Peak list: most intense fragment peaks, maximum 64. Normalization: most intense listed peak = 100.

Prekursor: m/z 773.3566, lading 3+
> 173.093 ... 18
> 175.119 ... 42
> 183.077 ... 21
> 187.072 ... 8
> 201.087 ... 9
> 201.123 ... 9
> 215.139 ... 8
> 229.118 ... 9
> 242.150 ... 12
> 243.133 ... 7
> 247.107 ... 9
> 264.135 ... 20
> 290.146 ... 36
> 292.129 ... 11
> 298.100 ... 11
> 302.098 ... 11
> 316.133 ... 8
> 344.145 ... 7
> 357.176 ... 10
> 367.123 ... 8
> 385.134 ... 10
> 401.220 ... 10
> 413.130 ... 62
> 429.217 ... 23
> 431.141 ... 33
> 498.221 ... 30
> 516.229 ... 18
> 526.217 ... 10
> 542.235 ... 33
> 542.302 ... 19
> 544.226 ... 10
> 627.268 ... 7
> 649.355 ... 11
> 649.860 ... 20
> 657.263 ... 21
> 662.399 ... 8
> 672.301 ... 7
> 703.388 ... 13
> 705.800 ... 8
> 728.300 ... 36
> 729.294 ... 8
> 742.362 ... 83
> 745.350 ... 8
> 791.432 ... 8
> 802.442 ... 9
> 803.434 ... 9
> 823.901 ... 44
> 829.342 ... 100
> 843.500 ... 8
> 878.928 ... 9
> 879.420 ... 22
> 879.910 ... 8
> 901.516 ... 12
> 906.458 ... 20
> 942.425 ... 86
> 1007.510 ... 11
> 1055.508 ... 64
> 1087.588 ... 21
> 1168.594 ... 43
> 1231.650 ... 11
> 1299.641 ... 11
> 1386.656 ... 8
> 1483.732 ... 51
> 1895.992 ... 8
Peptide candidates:
  EADDIQYPSMLLLTADHDDR [0.99]
Chemical formula: C98H152N26O37S; Matched intensity: 78%; Backbone bonds with an ion: 16 of 19; Protein: Prolyl endopeptidase (PREP, P48147); Organism: Homo sapiens; Neutral mass: 2317.048 Da; Order not shown by the fragments: E1-A2, H17-D18
Assignments:
829.34: y7
942.43: y8
742.36: y13++
1055.51: y9
413.13: b4-H2O
1483.73: y13
823.90: y14++
1168.59: y10
175.12: y1
290.15: y2
728.30: y6
431.14: b4
542.24: y4
429.22: internal PSML
879.42: y15-NH3++
183.08: b2-H2O
657.26: y5
264.14: internal QY-CO
542.30: internal PSMLL
173.09: a2
516.23: a5
242.15: internal IQ
298.10: b3-H2O
292.13: internal QY
1299.64: y11
302.10: internal ADD
357.18: internal DIQ
526.22: b5-H2O
544.23: b5
201.12: internal DI-CO
229.12: internal DI
201.09: b2
878.93: y15-H2O++
316.13: internal PSM
1386.66: y12
187.07: internal AD
215.14: internal LT
344.15: internal DDI

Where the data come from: The sample material stems from Homo sapiens. Sample conditions: run type: fraction series; strain: Hep3B; material: cells; health: hepatocellular carcinoma; method: Q Exactive, data-dependent LC-MS/MS; fraction: fraction 3. Fragmented by HCD.